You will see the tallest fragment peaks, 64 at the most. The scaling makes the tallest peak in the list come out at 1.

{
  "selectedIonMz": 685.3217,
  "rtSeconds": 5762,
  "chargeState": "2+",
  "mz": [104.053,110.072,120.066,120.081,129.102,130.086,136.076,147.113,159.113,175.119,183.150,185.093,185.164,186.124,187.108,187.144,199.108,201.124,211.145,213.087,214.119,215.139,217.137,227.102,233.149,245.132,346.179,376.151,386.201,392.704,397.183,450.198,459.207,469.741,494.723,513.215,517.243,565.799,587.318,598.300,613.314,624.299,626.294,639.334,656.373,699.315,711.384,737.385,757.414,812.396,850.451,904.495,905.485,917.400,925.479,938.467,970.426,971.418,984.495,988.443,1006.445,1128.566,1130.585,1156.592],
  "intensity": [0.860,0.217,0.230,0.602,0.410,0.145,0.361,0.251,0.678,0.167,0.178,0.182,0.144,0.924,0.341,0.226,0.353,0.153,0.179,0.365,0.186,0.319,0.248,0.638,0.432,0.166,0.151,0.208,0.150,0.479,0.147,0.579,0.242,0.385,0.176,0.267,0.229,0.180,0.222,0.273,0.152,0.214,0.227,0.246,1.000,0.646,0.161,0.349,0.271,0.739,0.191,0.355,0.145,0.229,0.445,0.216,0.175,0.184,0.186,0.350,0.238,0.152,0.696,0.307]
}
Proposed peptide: MSANISETTAMIT
Certainty: probable
Alternatives: nothing close
Mods: none
Formula: C55H96N14O22S2
Precursor error: +1.7 ppm
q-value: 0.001
Measured neutral mass: 1368.629 Da
Peptide ends: one end was not made by the enzyme
Ion assignments: 104.053 (imm(M)), 233.149 (y2), 988.443 (b10-H2O), 215.139 (y2-H2O), 1006.445 (b10), 120.066 (y1), 917.400 (b9-H2O), 517.243 (b5), 346.179 (y3-H2O)

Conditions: Protease for the digest: trypsin. The experiment used HCD for fragmentation.